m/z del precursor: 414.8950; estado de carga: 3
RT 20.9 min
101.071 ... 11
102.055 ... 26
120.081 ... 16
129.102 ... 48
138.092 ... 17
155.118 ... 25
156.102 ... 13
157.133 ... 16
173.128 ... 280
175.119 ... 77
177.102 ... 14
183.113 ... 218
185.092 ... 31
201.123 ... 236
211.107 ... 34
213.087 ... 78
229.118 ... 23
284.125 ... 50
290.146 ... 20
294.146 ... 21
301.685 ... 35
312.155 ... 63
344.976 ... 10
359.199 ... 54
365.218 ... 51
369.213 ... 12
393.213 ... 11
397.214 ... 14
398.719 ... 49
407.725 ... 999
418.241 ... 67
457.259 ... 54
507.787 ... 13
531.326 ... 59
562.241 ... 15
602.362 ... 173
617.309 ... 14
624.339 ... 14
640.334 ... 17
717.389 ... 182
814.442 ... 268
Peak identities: 175.12 = y1+; 290.15 = y2+; 418.24 = y3+; 531.33 = y4+; 602.36 = y5+; 301.69 = y5++; 717.39 = y6+; 359.20 = y6++; 814.44 = y7+; 407.73 = y7++; 457.26 = y8++; 507.79 = y9++; 229.12 = b2+; 398.72 = y7-H2O++; 211.11 = b2-H2O+; 312.16 = b3-H2O+; 102.06 = a1+; 201.12 = a2+; 185.09 = int PD-CO; 213.09 = int PD; 284.13 = int PDA; 640.33 = int PDALKD
Likeliest peptide: EVTVPDALKDR
Reliability: confident
Mods: none; Elemental formula: C53H91N15O19; Theoretical neutral mass: 1241.6616 Da; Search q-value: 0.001; Source protein: Peptidase M43 pregnancy-associated plasma-A domain-containing protein (Amuc_1119, B2UR60); Protein positions: 25-35; Protein's organism: Akkermansia muciniphila; Precursor neutral mass: 1241.663 Da; Residues whose order the peaks leave open: E1-V2

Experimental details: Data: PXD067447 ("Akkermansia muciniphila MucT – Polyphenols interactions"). The sample analysed here came from Akkermansia muciniphila ATCC BAA-835. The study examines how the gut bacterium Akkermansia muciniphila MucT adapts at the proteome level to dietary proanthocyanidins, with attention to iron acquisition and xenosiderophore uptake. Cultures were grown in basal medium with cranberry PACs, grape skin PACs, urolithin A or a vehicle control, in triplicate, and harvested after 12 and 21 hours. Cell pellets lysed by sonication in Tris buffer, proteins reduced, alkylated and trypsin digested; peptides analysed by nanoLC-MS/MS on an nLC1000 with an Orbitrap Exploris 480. Experimental condition: strain: MucT (ATCC BAA-835); material: cells; medium: basal medium; treatment: vehicle control; time: 21 h. enzyme=trypsin. Acquisition: HCD on Orbitrap Exploris 480.